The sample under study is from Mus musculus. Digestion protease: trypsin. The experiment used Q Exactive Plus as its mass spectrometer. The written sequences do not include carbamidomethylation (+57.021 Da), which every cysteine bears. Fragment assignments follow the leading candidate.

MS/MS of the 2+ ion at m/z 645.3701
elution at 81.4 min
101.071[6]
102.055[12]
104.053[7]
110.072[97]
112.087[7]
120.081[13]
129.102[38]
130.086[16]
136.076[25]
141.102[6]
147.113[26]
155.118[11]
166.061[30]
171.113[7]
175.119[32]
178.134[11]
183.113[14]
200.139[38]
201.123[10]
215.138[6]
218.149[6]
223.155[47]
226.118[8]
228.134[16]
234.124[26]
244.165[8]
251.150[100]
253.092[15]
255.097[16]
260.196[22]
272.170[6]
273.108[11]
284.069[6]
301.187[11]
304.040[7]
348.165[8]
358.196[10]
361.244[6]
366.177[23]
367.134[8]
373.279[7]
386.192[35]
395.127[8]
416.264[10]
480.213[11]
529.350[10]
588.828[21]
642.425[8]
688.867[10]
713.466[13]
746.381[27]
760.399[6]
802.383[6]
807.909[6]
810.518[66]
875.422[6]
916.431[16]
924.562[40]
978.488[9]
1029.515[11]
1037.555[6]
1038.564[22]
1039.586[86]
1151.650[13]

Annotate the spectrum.
175.12 (y1), 416.26 (y4), 529.35 (y5), 642.43 (y6), 713.47 (y7), 810.52 (y8), 924.56 (y9), 1039.59 (y10), 588.83 (y11²⁺), 251.15 (b2), 366.18 (b3), 348.17 (b3-H2O), 223.16 (a2), 171.11 (internal AV), 253.09 (internal HD), 367.13 (internal HDN), 110.07 (immonium H), 112.09 (immonium R-NH3)

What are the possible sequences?
LHDNPALLAAVR - confident

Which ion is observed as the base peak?
For m/z 251.150, the assignment is b2: the first 2 residues (LH), charge 1+.